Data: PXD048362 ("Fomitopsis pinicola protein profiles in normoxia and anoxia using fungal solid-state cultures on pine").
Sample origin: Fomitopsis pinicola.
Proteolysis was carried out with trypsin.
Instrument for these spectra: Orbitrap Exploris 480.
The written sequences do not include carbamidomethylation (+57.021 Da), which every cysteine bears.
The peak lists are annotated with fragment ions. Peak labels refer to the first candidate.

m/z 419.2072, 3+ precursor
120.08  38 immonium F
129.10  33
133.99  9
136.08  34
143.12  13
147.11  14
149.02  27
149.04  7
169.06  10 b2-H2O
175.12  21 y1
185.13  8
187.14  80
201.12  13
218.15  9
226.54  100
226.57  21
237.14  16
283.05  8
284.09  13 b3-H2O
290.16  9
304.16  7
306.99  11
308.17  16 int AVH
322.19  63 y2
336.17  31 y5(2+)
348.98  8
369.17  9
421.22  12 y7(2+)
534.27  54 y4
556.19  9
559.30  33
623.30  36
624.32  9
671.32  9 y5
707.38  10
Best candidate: EGDLAVHPDFR [near certain]
Calculated monoisotopic mass: 1254.5993 Da
Protein: ATPase dynein-related AAA domain-containing protein (FOMPIDRAFT_1119374, S8FKT2)
Residues: 907-917